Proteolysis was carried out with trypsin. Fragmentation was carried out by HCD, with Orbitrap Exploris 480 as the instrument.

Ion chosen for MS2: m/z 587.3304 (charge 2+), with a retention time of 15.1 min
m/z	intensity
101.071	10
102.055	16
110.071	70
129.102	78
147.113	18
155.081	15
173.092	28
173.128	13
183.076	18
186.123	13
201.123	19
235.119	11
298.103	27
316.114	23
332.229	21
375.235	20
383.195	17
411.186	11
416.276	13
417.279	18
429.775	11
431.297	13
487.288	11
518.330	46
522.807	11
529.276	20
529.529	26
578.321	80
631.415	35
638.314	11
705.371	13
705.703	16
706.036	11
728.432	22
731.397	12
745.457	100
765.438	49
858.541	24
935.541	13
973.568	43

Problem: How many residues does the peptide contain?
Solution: Residues: 11.

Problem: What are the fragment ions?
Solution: 102.06 [a1], 129.10 [y1-H2O], 147.11 [y1], 173.09 [a2], 173.13 [internal LS-CO], 183.08 [b2-H2O], 186.12 [internal GK], 201.12 [internal LS], 298.10 [b3-H2O], 316.11 [b3], 332.23 [y3], 411.19 [b4-H2O], 429.78 [y8^2+], 431.30 [y4], 487.29 [y9^2+], 518.33 [y5], 522.81 [y10^2+], 578.32 [parent-H2O^2+], 631.42 [y6], 638.31 [b6-H2O], 728.43 [y7-NH3], 745.46 [y7], 858.54 [y8], 973.57 [y9]

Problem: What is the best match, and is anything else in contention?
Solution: EADINLSVGKK (prob. 99%)

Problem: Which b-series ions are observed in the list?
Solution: b3.

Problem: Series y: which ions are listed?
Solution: y1, y3, y4, y5, y6, y7, y8, y9 and y10.

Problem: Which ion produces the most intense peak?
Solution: Peak at m/z 745.457, assigned y7: the last 7 residues (NLSVGKK), charge 1+.